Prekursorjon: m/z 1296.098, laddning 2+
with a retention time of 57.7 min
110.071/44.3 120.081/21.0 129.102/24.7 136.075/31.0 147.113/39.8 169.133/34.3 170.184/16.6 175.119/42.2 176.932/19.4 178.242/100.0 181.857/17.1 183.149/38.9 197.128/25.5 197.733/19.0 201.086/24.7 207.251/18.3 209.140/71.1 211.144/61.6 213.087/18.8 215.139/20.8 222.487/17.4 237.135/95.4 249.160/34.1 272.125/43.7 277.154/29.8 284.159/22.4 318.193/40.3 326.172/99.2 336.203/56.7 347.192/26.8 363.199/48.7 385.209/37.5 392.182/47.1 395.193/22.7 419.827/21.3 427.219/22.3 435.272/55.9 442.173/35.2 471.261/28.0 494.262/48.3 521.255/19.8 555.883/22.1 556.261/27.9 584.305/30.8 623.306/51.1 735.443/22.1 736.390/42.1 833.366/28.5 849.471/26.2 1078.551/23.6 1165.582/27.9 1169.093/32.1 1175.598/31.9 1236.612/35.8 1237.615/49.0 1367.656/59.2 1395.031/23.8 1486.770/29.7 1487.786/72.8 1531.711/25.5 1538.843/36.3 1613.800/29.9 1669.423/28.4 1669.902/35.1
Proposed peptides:
#1 LYDPLDTENYMASNDLLEFAEK, secure, 99%
Calculated mass: 2590.1785 Da
Measured neutral mass: 2590.181 Da
Residues the ladder does not order: L1-Y2, P4-Y10, N14-D15, A20-E21
Ion assignments:
110.071/44.3(unassigned) 120.081/21.0(Imm-F) 129.102/24.7(y1-H2O) 136.075/31.0(Imm-Y) 147.113/39.8(y1) 169.133/34.3(unassigned) 170.184/16.6(unassigned) 175.119/42.2(unassigned) 176.932/19.4(unassigned) 178.242/100.0(unassigned) 181.857/17.1(unassigned) 183.149/38.9(unassigned) 197.128/25.5(unassigned) 197.733/19.0(unassigned) 201.086/24.7(unassigned) 207.251/18.3(unassigned) 209.140/71.1(unassigned) 211.144/61.6(unassigned) 213.087/18.8(unassigned) 215.139/20.8(unassigned) 222.487/17.4(unassigned) 237.135/95.4(unassigned) 249.160/34.1(a2) 272.125/43.7(unassigned) 277.154/29.8(b2) 284.159/22.4(unassigned) 318.193/40.3(unassigned) 326.172/99.2(int. DPL) 336.203/56.7(unassigned) 347.192/26.8(y3) 363.199/48.7(unassigned) 385.209/37.5(unassigned) 392.182/47.1(b3) 395.193/22.7(unassigned) 419.827/21.3(unassigned) 427.219/22.3(int. PLDT) 435.272/55.9(unassigned) 442.173/35.2(unassigned) 471.261/28.0(unassigned) 494.262/48.3(y4) 521.255/19.8(unassigned) 555.883/22.1(unassigned) 556.261/27.9(int. PLDTE) 584.305/30.8(b5-H2O) 623.306/51.1(y5) 735.443/22.1(unassigned) 736.390/42.1(y6) 833.366/28.5(unassigned) 849.471/26.2(y7) 1078.551/23.6(y9) 1165.582/27.9(y10) 1169.093/32.1(unassigned) 1175.598/31.9(unassigned) 1236.612/35.8(y11) 1237.615/49.0(y11 13C) 1367.656/59.2(y12) 1395.031/23.8(unassigned) 1486.770/29.7(unassigned) 1487.786/72.8(unassigned) 1531.711/25.5(unassigned) 1538.843/36.3(unassigned) 1613.800/29.9(unassigned) 1669.423/28.4(unassigned) 1669.902/35.1(unassigned)

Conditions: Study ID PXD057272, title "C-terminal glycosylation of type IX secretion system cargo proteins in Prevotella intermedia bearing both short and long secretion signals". The biological material was derived from Prevotella intermedia ATCC 25611 = DSM 20706. The sample: strain: ATCC 25611; medium: brain-heart infusion and tryptic soy broth with hemin, vitamin K and cysteine; time: 24 h growth. The proteins were cleaved with trypsin. The mass spectrometer was Orbitrap Fusion Lumos.